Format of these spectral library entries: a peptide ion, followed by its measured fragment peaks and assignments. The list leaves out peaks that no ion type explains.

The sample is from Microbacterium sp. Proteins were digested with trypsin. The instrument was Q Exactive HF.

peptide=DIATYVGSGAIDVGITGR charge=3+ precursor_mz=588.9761
136.076	32	immonium Y
175.119	15	y1
201.123	100	a2
229.118	46	b2
232.142	10	y2
300.158	9	b3
316.163	10	y3-NH3
333.189	13	y3
446.271	9	y4
503.294	88	y5
602.368	26	y6
717.393	41	y7
830.477	8	y8
1102.574	16	y12
Assignment confidence: 95%
Other contenders: DIATYVGSGALDVGITGR (prob. 5%)

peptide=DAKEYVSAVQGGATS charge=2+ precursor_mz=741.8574
106.051	8	y1
136.076	16	immonium Y
159.076	17	a2
171.112	6	internal-AV
173.092	22	internal-AT
186.087	30	internal-QG
187.071	4	b2
189.087	37	y2-H2O
207.098	100	y2
228.134	24	internal-VQ
243.109	24	internal-QGG
258.145	16	internal-KE
260.125	8	y3-H2O
287.135	40	internal-GGAT
293.112	7	internal-EY
297.154	12	b3-H2O
314.146	9	internal-QGGA
315.166	17	b3
317.147	14	y4-H2O
342.179	5	internal-VQGG
374.167	32	y5-H2O
386.202	6	internal-SAVQ
392.179	17	y5
426.199	18	b4-H2O
444.208	34	b4
502.223	27	y6-H2O
520.241	20	y6
601.291	5	y7-H2O
607.271	30	b5
619.304	5	y7
672.326	5	y8-H2O
678.344	18	a6
688.340	6	b6-H2O
706.337	39	b6
775.362	6	b7-H2O
846.396	8	b8-H2O
864.411	44	b8
945.464	8	b9-H2O
963.483	35	b9
1091.530	7	b10
Assignment confidence: 99%

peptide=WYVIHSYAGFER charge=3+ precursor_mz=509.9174
110.072	100	immonium H
120.081	19	immonium F
136.076	43	immonium Y
158.092	5	y1-NH3
159.092	90	immonium W
175.119	26	y1
185.165	12	internal-VI-CO
213.160	6	internal-VI
223.156	6	internal-IH-CO
225.098	11	internal-HS
235.144	23	internal-YV-CO
251.150	17	internal-IH
263.139	17	internal-YV
287.132	3	y2-NH3
304.162	5	y2
322.155	15	a2
350.217	5	internal-VIH
451.229	4	y3
474.721	4	y8-H2O(2+)
483.724	6	y8(2+)
508.251	24	y4
579.288	30	y5
742.352	23	y6
829.384	62	y7
966.443	29	y8
1079.526	8	y9
Assignment confidence: 99%